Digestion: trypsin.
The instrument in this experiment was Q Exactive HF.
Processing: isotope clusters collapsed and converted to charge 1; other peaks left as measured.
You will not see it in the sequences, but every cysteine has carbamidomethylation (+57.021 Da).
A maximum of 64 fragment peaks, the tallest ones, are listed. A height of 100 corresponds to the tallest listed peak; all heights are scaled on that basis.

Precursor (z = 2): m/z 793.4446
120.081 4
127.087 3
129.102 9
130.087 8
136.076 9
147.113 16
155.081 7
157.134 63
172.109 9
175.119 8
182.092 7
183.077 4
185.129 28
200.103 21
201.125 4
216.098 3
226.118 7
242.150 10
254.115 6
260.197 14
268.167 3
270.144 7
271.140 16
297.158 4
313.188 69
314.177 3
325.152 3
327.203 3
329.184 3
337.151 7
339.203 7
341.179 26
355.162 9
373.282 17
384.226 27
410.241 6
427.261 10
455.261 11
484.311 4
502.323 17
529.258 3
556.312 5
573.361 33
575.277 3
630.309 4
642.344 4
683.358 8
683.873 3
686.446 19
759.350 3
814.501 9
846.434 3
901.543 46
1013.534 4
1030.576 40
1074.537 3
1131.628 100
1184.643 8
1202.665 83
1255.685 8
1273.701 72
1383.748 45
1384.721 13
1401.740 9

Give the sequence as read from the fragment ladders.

In neutral form, the 2+ precursor at m/z 793.4446 has a mass of 1584.875 Da.

With water plus a proton (19.018) as the starting point, the y ladder from the C-terminus reads:
y1 147.113: +128.095 = K
y2 260.197: +113.084 = L/I
y3 373.282: +113.085 = L/I
y4 502.323: +129.041 = E
y5 573.361: +71.038 = A
y6 686.446: +113.085 = L/I
y7 814.501: +128.055 = Q
y8 901.543: +87.042 = S
y9 1030.576: +129.033 = E
y10 1131.628: +101.052 = T
y11 1202.665: +71.037 = A
y12 1273.701: +71.036 = A
Subtract the last y ion from the whole peptide (MH+): 312.18 = a stretch of undetermined residues

b ions, from the N-terminus, starting at a proton (1.007):
b2 185.129: +184.122 = a gap that fits A + L/I (order open)
b3 313.188: +128.059 = Q
b4 384.226: +71.038 = A
b5 455.261: +71.035 = A
b6 556.312: +101.051 = T
b(n) 1013.534: +457.222 = a stretch of undetermined residues

These singly charged ions give only part of the sequence: [184.122]QAATESQLAELLK. Read L as L or I.

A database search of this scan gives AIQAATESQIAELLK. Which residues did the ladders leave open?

AI weighs 184.121, for the gap of 184.122.
Total: 1584.872 Da calculated, 1584.875 Da from the precursor.

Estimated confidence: high, 99%
Annotated peaks:
* 1131.63 = y10
* 1202.67 = y11
* 1273.70 = y12
* 313.19 = b3
* 157.13 = a2
* 901.54 = y8
* 1383.75 = y13-H2O
* 1030.58 = y9
* 573.36 = y5
* 185.13 = b2
* 384.23 = b4
* 200.10 = QA internal
* 686.45 = y6
* 502.32 = y4
* 373.28 = y3
* 271.14 = QAA internal
* 147.11 = y1
* 260.20 = y2
* 1384.72 = y13-NH3
* 455.26 = b5
* 242.15 = IQ internal
* 129.10 = y1-H2O
* 172.11 = QA-CO internal
* 814.50 = y7
* 1255.69 = y12-H2O
* 1184.64 = y11-H2O
* 130.09 = y1-NH3
* 556.31 = b6
* 484.31 = y4-H2O
* 1013.53 = b10
* 216.10 = SQ internal
* 329.18 = SQI internal